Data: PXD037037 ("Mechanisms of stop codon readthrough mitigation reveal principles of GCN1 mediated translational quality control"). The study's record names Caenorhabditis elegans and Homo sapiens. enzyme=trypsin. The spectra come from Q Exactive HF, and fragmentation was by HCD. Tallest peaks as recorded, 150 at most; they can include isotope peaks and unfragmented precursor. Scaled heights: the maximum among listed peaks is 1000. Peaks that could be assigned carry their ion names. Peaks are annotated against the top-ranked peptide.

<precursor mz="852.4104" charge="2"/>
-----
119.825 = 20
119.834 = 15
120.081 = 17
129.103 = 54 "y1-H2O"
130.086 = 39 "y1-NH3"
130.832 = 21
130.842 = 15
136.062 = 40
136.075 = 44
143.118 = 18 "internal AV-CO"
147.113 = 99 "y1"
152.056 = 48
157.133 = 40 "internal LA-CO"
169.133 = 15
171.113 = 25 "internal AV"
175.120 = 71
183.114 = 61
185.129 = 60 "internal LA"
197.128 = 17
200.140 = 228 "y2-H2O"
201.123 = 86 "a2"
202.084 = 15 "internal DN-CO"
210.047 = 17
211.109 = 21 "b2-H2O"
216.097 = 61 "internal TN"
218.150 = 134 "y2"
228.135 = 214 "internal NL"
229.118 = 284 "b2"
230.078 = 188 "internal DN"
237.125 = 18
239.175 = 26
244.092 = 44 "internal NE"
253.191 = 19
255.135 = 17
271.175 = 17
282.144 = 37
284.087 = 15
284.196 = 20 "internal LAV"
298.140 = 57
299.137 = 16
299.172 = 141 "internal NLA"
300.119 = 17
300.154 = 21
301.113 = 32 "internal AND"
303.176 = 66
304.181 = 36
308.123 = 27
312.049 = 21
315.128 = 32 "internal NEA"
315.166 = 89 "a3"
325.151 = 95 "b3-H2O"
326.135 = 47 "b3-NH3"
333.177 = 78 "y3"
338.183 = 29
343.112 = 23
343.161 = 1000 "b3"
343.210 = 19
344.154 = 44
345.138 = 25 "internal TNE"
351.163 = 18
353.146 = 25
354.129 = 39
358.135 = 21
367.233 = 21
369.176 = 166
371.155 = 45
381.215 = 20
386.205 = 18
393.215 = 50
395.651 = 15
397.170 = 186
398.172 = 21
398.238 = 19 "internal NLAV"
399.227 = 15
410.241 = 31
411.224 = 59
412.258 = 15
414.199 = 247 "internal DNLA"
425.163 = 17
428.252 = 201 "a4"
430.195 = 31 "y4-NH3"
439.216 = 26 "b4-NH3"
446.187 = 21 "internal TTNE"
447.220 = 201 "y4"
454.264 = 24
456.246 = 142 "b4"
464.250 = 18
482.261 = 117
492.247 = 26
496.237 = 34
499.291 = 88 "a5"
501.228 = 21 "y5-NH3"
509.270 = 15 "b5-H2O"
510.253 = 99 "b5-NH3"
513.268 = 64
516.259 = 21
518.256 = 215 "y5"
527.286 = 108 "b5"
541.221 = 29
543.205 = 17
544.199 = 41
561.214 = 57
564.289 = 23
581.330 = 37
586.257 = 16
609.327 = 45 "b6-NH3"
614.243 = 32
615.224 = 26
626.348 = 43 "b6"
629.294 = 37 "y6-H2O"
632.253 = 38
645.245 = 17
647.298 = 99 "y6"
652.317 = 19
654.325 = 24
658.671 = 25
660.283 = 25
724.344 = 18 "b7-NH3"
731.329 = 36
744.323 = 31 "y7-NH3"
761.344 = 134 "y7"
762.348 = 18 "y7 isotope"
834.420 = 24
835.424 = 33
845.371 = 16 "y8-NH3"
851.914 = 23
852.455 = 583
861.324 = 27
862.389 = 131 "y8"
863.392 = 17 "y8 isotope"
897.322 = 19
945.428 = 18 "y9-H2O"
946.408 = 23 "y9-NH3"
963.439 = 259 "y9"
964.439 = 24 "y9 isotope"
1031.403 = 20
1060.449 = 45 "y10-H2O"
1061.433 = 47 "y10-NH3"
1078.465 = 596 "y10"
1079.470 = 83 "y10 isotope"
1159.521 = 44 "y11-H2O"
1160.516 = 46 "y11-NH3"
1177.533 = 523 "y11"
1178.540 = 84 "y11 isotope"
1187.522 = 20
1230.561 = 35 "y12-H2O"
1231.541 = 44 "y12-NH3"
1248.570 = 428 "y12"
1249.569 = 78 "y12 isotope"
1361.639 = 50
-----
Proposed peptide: LDNLAVDTTNEANDAK (almost certain, 99%)
PTMs: none | Elemental formula: C69H114N20O30 | Theoretical neutral mass: 1702.8010 Da | Mass error: +3.1 ppm | Matched intensity: 70% | Bonds covered: 14 of 15 | Source protein: CSD domain-containing protein (cey-4, G5EDV3) | Measured neutral mass: 1702.806 Da